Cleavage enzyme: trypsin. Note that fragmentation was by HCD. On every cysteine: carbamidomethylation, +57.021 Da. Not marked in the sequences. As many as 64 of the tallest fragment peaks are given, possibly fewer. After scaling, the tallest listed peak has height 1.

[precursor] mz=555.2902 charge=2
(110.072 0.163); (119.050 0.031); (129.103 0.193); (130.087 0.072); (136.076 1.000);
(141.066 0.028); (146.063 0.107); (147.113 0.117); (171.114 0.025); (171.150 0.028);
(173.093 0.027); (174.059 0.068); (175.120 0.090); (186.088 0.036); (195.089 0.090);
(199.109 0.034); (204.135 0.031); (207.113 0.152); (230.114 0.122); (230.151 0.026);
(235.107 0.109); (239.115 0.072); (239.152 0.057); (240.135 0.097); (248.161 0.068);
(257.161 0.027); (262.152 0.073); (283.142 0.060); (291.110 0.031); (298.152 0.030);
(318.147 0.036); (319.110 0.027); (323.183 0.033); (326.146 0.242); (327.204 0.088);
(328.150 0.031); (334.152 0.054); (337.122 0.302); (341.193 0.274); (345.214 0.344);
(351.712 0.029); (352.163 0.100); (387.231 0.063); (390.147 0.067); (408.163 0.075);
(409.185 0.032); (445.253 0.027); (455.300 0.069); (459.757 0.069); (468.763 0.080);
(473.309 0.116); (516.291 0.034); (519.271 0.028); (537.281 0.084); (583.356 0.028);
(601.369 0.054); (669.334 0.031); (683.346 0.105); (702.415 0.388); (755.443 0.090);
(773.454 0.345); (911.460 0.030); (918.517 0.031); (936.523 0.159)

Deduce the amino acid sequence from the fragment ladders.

In neutral form, the 2+ precursor at m/z 555.2902 has a mass of 1108.566 Da.

y series (read from the C-terminus; start 19.018, water plus a proton):
y1 147.113: +128.095 = K
y2 248.161: +101.048 = T
y3 345.214: +97.053 = P
y4 473.309: +128.095 = K
y5 601.369: +128.060 = Q
y6 702.415: +101.046 = T
y7 773.454: +71.039 = A
y8 936.523: +163.069 = Y
What is left from the last y ion to MH+: 173.05 = M with the terminal +42.01

The b ions, taken from the N-terminus, build up from a proton (1.007):
b1 174.059: +173.052 = M with the terminal +42.01
b2 337.122: +163.063 = Y
b3 408.163: +71.041 = A

Peptide: [Acetyl]-MYATQKPTK | calculated mass: 1108.559 Da.

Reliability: fairly high
Assignments:
129.103,y1-H2O
130.087,y1-NH3
136.076,immonium Y
146.063,a1
147.113,y1
171.114,internal-PT-CO
173.093,internal-AT
174.059,b1
199.109,internal-PT
207.113,internal-YA-CO
230.114,internal-TQ
230.151,y2-H2O
235.107,internal-YA
248.161,y2
257.161,internal-QK
319.110,b2-H2O
327.204,y3-H2O
337.122,b2
345.214,y3
351.712,y6^2+
387.231,y7^2+
390.147,b3-H2O
408.163,b3
455.300,y4-H2O
459.757,y8-H2O^2+
468.763,y8^2+
473.309,y4
583.356,y5-H2O
601.369,y5
702.415,y6
755.443,y7-H2O
773.454,y7
936.523,y8